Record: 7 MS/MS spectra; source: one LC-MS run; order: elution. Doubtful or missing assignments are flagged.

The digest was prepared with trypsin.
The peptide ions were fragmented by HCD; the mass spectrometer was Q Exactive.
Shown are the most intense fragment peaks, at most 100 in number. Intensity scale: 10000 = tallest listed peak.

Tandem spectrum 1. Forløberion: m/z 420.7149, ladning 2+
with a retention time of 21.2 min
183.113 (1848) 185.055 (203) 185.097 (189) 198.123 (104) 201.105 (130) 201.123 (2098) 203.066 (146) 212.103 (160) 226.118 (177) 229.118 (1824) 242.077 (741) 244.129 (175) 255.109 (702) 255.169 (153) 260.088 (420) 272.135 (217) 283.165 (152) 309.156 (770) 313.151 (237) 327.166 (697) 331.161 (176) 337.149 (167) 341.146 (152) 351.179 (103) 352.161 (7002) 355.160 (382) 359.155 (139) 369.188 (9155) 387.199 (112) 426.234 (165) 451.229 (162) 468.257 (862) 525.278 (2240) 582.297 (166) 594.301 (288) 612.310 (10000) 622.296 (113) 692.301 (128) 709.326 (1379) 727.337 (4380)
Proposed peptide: LDSGVPD(-h2o)R
Confidence in the match: 85%
Other contenders: none in contention
Fragment ions: {"612.310": "y6", "369.188": "y3", "352.161": "y3-NH3", "727.337": "y7", "525.278": "y5", "201.123": "a2", "229.118": "b2", "709.326": "y7-H2O", "468.257": "y4", "242.077": "int DSG-H2O", "255.109": "y2-NH3", "260.088": "int DSG", "355.160": "b4-H2O", "594.301": "y6-H2O", "272.135": "y2", "185.055": "int DS-H2O", "226.118": "y4-NH3^2+", "244.129": "int SGV", "451.229": "y4-NH3", "203.066": "int DS", "359.155": "int DSGV", "351.179": "y3-H2O"}

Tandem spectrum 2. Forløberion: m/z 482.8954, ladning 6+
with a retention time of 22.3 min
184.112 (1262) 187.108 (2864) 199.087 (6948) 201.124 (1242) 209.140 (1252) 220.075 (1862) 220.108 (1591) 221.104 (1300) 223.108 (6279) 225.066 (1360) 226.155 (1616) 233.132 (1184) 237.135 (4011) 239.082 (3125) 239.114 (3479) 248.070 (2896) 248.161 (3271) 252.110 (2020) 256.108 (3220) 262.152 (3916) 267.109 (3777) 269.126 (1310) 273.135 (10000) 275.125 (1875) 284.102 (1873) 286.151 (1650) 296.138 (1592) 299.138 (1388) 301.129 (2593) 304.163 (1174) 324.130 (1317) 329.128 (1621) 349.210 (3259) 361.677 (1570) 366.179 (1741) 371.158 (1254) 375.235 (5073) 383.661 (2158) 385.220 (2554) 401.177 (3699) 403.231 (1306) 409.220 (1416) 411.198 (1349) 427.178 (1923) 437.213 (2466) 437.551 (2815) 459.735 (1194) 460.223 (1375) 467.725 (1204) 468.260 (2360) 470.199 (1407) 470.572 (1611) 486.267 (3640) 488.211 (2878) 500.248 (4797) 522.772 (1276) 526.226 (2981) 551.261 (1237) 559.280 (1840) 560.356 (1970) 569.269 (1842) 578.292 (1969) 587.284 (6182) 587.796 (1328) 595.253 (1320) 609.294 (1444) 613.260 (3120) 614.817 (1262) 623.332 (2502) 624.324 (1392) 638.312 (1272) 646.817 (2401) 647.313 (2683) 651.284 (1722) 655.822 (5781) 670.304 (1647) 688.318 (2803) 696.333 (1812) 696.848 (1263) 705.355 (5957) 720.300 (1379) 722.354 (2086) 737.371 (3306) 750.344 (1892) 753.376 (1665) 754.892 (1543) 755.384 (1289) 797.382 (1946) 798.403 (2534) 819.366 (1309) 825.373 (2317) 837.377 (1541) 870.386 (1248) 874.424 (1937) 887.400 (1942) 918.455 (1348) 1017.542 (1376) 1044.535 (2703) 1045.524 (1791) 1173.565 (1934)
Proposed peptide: NWVERN(deam)SYSC(cam)SVVHEGLHNHHTTK
Confidence in the match: 80%
Other contenders: N(deam)WVERNSYSC(cam)SVVHEGLHNHHTTK (prob. 5%)
Fragment ions for the first candidate: {"273.135": "a2", "587.284": "y10^2+", "705.355": "y12^2+", "655.822": "y11^2+", "500.248": "int VERN(deam)", "401.177": "int ERN(deam)", "486.267": "y4", "737.371": "y6", "248.161": "y2", "349.210": "y3", "526.226": "int HNHH", "488.211": "int ERN(deam)S", "437.551": "y11^3+", "1044.535": "y9", "647.313": "y11-NH3^2+", "301.129": "b2", "385.220": "int VER", "798.403": "y14^2+", "623.332": "y5", "437.213": "int HEGL", "646.817": "y11-H2O^2+", "468.260": "y4-H2O", "578.292": "y10-H2O^2+", "887.400": "b7", "874.424": "y7", "1173.565": "y10", "284.102": "b2-NH3", "366.179": "int VHE", "470.572": "y12^3+", "754.892": "y13^2+", "324.130": "int HEG", "522.772": "y9^2+", "696.848": "y12-NH3^2+", "870.386": "b7-NH3"}

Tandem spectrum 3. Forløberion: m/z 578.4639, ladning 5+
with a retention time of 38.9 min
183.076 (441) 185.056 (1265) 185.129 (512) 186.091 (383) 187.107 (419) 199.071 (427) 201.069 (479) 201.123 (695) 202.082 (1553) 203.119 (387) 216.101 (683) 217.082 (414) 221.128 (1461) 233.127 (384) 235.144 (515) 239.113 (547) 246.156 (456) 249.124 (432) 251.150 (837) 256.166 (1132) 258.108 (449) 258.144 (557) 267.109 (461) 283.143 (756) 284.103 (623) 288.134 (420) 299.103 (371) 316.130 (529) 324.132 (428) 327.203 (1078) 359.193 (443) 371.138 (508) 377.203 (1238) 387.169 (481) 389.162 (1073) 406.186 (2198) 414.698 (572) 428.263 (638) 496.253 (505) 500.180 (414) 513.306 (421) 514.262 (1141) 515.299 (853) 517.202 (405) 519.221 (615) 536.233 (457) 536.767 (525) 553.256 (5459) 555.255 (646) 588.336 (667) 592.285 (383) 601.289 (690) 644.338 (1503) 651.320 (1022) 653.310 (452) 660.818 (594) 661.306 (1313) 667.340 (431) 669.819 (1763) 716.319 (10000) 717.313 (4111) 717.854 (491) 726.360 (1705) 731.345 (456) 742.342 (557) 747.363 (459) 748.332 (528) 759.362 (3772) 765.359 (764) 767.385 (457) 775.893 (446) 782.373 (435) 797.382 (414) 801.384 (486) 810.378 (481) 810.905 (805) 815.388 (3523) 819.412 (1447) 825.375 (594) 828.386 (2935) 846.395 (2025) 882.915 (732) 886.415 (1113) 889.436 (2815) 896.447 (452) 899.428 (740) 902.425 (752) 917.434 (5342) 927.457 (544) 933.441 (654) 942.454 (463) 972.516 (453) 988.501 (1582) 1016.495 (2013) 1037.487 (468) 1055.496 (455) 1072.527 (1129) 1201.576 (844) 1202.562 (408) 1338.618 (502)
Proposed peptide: no confident match

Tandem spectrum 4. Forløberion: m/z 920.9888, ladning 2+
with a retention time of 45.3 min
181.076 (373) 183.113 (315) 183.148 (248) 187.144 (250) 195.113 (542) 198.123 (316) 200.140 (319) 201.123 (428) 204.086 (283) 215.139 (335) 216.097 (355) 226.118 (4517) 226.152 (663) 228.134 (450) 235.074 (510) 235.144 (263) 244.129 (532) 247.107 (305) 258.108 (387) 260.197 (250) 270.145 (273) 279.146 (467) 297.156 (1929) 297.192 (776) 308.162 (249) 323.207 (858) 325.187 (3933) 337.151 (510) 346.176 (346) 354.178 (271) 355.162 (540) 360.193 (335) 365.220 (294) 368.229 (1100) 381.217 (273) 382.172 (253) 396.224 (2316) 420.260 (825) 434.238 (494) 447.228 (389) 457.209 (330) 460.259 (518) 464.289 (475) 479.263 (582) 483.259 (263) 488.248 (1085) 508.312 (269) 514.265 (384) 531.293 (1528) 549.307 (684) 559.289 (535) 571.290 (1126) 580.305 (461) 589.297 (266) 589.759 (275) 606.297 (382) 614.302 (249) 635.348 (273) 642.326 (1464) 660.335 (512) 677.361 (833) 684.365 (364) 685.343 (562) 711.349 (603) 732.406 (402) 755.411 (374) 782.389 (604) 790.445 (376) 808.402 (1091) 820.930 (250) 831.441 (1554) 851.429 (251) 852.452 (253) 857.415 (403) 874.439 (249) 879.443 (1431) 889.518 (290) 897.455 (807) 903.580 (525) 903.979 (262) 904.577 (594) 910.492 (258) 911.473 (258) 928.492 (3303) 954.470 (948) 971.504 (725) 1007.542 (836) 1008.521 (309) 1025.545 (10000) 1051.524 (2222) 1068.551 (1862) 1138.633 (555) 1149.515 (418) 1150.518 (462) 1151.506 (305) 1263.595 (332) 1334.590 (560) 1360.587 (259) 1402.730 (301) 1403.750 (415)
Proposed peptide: APQVYTIPPPK(carb)EQMAK
Confidence in the match: 30%
Other contenders: none in contention
Fragment ions: {"396.224": "b4", "1051.524": "y9-NH3", "297.156": "b3", "1068.551": "y9", "531.293": "a5", "642.326": "b6-H2O", "368.229": "a4", "954.470": "y8-NH3", "971.504": "y8", "559.289": "b5", "660.335": "b6", "279.146": "b3-H2O", "201.123": "y2-NH3", "857.415": "y7-NH3", "606.297": "y5", "755.411": "b7-H2O", "200.140": "y2-H2O", "852.452": "b8-H2O", "874.439": "y7"}

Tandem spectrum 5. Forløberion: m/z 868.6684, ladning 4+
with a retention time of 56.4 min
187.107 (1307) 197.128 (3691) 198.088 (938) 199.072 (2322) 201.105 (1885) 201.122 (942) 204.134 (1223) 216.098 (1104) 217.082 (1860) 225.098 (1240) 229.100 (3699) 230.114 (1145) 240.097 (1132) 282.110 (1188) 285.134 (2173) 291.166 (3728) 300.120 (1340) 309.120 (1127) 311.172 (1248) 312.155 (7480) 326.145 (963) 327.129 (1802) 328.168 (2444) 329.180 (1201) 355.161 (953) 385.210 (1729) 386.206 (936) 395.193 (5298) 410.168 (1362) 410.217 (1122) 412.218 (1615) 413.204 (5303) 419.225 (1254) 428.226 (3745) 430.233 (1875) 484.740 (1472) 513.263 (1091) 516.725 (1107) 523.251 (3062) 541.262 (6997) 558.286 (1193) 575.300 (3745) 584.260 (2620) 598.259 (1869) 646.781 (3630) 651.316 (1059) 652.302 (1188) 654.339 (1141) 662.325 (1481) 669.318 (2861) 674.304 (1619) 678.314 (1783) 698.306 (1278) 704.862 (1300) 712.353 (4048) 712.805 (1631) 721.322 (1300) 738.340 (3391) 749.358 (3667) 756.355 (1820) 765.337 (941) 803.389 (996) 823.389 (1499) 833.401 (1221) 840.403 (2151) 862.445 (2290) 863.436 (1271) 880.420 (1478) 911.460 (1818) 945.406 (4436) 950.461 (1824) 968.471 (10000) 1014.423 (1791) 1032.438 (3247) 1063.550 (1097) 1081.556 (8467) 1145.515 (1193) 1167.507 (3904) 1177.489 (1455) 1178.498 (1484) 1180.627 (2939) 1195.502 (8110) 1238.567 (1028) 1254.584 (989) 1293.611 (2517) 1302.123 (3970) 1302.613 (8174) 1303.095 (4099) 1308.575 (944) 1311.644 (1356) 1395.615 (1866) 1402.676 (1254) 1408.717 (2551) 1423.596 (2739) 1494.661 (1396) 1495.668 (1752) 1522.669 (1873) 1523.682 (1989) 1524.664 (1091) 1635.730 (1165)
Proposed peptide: (+26)-LGDTQQSIPGNEERFDSYPMVLGAQHFHSGK
Confidence in the match: 90%
Other contenders: none in contention
Fragment ions: {"968.471": "y9", "1081.556": "y10", "312.155": "b3", "541.262": "b5", "413.204": "b4", "395.193": "b4-H2O", "712.353": "y6", "1302.123": "y23^2+", "428.226": "y4", "575.300": "y5", "291.166": "y3", "229.100": "int PM", "197.128": "b2", "738.340": "b7-H2O", "523.251": "b5-H2O", "1180.627": "y11", "669.318": "b6", "1408.717": "y13", "1293.611": "y23-NH3^2+", "328.168": "int PMV", "199.072": "int DT-H2O", "285.134": "int HF", "840.403": "y7", "201.105": "int PM-CO", "217.082": "int DT", "950.461": "y9-H2O", "756.355": "b7", "911.460": "y8", "385.210": "a4", "823.389": "y7-NH3", "484.740": "y9^2+", "187.107": "y2-NH3", "704.862": "y13^2+", "311.172": "int QSI-H2O", "225.098": "int HS", "204.134": "y2", "329.180": "int QSI", "652.302": "b6-NH3", "230.114": "int TQ", "410.217": "y4-H2O", "216.098": "int QS", "1063.550": "y10-H2O", "651.316": "b6-H2O", "201.122": "int SI", "198.088": "int QS-H2O"}

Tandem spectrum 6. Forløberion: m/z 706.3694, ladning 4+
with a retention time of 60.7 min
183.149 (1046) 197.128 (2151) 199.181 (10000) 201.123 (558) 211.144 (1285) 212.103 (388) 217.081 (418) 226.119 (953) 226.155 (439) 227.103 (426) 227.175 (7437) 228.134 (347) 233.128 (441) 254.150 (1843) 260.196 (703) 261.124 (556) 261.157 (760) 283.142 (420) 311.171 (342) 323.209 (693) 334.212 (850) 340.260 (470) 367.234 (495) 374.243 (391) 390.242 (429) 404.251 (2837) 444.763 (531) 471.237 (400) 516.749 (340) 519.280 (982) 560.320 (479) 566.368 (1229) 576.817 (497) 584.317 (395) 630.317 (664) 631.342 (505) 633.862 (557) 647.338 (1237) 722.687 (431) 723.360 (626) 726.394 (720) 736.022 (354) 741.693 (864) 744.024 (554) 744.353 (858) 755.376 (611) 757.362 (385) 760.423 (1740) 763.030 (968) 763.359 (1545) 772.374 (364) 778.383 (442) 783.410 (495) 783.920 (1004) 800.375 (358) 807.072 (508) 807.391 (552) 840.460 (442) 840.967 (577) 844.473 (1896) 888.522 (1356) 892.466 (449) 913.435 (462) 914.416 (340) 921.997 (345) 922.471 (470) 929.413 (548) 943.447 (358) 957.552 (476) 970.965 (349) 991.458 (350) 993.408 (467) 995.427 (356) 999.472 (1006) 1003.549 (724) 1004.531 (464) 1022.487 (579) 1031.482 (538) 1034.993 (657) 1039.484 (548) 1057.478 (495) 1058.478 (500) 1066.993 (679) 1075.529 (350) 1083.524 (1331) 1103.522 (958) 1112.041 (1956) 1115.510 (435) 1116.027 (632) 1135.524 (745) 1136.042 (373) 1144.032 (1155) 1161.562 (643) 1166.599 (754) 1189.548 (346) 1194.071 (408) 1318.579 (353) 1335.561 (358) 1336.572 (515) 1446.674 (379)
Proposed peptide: LILPVGPAGGNQM(ox)LEQYDKLQDGSIK and a sodium ion in place of a proton (+21.982 Da), position not fixed by the fragments
Confidence in the match: 90%
Other contenders: none in contention
Fragment ions: {"199.181": "a2", "227.175": "b2", "404.251": "y4", "197.128": "int PV", "1112.041": "y21-CH4SO^2+", "254.150": "int PVG", "760.423": "y7", "763.359": "y21^3+ isotope", "888.522": "y8", "1083.524": "y20-CH4SO^2+", "211.144": "int LP", "647.338": "y6", "1144.032": "y21^2+", "183.149": "int LP-CO", "519.280": "y5", "763.030": "y21^3+", "226.119": "int GPA", "744.353": "y20^3+ isotope", "1166.599": "y10", "1135.524": "y21-NH3^2+", "1003.549": "y9", "260.196": "y2", "1066.993": "y19^2+", "630.317": "y6-NH3", "723.360": "y12^2+", "1022.487": "y18-H2O^2+", "201.123": "int SI", "744.024": "y20^3+", "1031.482": "y18^2+", "444.763": "y8^2+", "1058.478": "y19-NH3^2+", "367.234": "int LPVG", "340.260": "b3", "1115.510": "y20^2+", "283.142": "int GPAG"}

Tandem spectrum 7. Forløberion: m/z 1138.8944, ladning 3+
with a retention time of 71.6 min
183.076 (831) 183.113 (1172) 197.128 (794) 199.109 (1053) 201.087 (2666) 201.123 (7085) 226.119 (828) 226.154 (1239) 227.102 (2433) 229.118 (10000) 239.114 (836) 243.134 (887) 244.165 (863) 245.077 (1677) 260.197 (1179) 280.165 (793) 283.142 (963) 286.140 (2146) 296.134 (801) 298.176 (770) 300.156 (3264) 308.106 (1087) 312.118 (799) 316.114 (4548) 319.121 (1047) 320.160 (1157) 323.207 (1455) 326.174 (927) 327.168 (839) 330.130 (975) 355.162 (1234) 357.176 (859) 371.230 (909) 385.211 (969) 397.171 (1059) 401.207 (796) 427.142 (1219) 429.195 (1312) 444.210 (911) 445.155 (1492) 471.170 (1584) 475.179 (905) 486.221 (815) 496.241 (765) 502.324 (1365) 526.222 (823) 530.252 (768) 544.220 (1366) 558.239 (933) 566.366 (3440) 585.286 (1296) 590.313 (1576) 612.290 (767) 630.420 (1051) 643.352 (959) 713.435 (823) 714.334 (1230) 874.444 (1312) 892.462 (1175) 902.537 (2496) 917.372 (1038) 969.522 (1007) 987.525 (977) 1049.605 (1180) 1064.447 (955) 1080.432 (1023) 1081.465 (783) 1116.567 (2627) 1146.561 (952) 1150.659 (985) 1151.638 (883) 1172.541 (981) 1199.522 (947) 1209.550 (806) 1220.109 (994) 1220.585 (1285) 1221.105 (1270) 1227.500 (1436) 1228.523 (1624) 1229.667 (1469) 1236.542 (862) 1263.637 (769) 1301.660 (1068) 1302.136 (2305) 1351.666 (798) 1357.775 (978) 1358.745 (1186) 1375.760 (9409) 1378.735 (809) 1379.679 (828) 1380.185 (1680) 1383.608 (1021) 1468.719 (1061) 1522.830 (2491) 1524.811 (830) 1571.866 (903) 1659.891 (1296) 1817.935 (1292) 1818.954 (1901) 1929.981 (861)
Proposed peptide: VEAEDLGVYYC(cam)FQGSHFPYTFGGGTKLEIK at M+2
Confidence in the match: 85%
Other contenders: none in contention
Fragment ions: {"229.118": "b2", "201.123": "a2", "316.114": "int AED", "300.156": "b3", "902.537": "y9", "286.140": "int DLG", "471.170": "int YC(cam)F", "445.155": "int EAED", "544.220": "b5", "502.324": "y4", "429.195": "b4", "714.334": "b7", "1049.605": "y10", "260.197": "y2", "320.160": "int GVY", "630.420": "y5", "1383.608": "b25-NH3^2+", "1150.659": "y11", "330.130": "int EAE", "385.211": "int DLGV", "371.230": "y3-H2O", "526.222": "b5-H2O", "312.118": "int EAE-H2O", "401.207": "a4"}